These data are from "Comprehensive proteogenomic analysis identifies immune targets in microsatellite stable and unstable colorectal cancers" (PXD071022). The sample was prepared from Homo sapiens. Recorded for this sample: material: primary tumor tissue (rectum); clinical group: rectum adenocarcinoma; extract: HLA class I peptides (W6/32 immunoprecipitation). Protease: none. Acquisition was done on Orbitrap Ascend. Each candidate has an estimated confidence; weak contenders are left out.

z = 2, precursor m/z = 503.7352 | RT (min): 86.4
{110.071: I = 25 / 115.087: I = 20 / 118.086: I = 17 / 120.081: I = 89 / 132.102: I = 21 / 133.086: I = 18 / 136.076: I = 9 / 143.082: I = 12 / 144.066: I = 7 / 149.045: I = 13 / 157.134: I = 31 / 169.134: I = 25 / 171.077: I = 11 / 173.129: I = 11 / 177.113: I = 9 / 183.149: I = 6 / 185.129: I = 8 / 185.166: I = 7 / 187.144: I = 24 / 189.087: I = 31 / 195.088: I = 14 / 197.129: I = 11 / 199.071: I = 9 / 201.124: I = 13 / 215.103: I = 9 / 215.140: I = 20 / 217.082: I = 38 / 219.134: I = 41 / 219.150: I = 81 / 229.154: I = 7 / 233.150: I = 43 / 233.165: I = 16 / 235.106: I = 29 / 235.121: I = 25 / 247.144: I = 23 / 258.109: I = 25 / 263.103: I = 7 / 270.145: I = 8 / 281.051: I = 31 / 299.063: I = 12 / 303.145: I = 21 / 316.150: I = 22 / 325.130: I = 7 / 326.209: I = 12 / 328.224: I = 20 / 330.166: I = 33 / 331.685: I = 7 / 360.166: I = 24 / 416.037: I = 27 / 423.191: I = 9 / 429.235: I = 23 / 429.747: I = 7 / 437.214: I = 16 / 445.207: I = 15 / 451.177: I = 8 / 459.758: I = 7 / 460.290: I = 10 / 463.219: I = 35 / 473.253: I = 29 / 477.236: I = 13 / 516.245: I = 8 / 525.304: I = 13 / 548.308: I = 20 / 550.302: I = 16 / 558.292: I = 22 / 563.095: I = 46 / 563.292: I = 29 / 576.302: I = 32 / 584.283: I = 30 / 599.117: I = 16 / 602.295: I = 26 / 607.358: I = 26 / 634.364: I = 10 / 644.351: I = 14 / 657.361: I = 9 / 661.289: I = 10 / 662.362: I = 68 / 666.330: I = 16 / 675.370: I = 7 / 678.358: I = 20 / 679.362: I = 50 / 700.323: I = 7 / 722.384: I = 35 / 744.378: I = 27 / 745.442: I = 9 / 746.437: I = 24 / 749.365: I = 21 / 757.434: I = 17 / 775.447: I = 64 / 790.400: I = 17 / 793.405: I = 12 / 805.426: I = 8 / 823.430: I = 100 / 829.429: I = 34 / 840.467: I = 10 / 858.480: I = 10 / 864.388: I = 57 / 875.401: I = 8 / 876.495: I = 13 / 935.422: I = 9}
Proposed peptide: AADFEIGHF [99%]
Formula: C47H63N11O14
Theoretical neutral mass: 1005.4556 Da
Explained intensity: 18%
Taxon: Homo sapiens
Residues the ladder does not order: H8-F9
Assigned peaks:
imm(H) 110.071
a2+ 115.087
imm(F) 120.081
b2+ 143.082
b3+ 258.109
y2+ 303.145
y3+ 360.166
y4+ 473.253
y5-H2O+ 584.283
y5+ 602.295
y6+ 749.365
y7+ 864.388
y8+ 935.422